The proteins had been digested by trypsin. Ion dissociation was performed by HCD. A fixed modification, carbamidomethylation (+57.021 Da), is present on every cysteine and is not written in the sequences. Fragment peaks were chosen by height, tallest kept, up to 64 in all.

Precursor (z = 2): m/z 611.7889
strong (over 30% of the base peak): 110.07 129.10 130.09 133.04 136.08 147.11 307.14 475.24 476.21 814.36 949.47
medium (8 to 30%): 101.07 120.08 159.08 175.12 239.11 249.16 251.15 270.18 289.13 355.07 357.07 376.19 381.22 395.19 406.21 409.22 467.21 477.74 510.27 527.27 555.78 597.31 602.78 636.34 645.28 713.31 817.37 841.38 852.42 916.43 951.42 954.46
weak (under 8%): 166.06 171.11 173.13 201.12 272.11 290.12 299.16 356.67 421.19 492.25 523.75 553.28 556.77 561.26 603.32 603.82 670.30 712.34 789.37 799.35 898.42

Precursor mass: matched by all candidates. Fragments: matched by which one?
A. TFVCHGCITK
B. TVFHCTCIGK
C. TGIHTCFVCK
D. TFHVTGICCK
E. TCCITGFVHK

Candidate C.

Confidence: 99%
Annotated peaks: 147.11 y1, 307.14 y2, 406.21 y3, 553.28 y4, 713.31 y5, 814.36 y6, 951.42 y7, 476.21 y7²⁺, 561.26 y9²⁺, 159.08 b2, 409.22 b4, 510.27 b5, 670.30 b6, 817.37 b7, 916.43 b8, 129.10 y1-H2O, 130.09 y1-NH3, 289.13 y2-H2O, 290.12 y2-NH3, 467.21 y7-H2O²⁺, 523.75 y8-H2O²⁺, 492.25 b5-H2O, 799.35 b7-H2O, 898.42 b8-H2O, 381.22 a4, 789.37 a7, 602.78 p-H2O²⁺, 171.11 int(GI), 239.11 int(HT), 251.15 int(IH), 110.07 imm. H, 120.08 imm. F, 133.04 imm. C(cam)